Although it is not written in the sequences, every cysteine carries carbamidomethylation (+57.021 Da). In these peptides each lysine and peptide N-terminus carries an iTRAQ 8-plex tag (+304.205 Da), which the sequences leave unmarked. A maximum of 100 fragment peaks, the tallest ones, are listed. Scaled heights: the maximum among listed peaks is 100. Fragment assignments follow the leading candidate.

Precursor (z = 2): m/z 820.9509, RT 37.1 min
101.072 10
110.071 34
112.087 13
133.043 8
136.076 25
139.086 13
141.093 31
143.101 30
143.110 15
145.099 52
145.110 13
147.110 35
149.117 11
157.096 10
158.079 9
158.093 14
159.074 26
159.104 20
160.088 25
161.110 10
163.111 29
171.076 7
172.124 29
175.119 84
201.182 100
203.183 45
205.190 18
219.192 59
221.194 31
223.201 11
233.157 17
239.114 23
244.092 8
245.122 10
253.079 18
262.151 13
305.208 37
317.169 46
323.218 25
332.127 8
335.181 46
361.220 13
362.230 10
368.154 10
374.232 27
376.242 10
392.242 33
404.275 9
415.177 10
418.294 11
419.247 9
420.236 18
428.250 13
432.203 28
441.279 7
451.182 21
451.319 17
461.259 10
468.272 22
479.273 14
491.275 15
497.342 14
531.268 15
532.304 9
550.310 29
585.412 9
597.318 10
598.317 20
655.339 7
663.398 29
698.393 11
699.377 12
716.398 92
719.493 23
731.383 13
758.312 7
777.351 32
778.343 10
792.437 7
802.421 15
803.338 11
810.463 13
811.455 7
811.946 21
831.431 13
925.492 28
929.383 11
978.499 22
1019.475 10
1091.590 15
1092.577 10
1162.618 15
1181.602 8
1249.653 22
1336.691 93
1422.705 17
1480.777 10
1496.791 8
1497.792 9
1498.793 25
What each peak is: y1 +R = 175.119, y2 +S = 262.151, y3 +V = 361.220, y6 +QQV = 716.398, y7 +D = 831.431, y8 +F = 978.499, y9 +L = 1091.590, y10 +A = 1162.618, y11 +S = 1249.653, b1 +S = 392.242, b2 +S = 479.273, b3 +A = 550.310, b4 +L = 663.398, b5 +F = 810.463, b6 +D = 925.492, b8 +QQ = 1181.602, y1-NH3 = 158.093, y2-NH3 = 245.122, y6-H2O = 698.393, y6-NH3 = 699.377, b2-H2O = 461.259, b3-H2O = 532.304, precursor-H2O^2 = 811.946, immonium Q = 101.072, immonium R-NH3 = 112.087
Rank 1: SSALFDQQVVSR
Estimated probability: 99%
Theoretical neutral mass: 1639.8836 Da; Precursor error: +2.2 ppm; Explained intensity: 26%; Backbone bonds with an ion: 10 of 11; Species: Penaeus vannamei; Neutral mass: 1639.887 Da; Residues whose order the peaks leave open: none

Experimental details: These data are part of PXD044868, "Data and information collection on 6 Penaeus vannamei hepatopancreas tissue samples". Organism: Penaeus vannamei. Recorded for this sample: material: hepatopancreas; treatment: white spot syndrome virus infection; time: 12 h post infection. Enzymatic digestion was performed using trypsin. Measured on Q Exactive HF.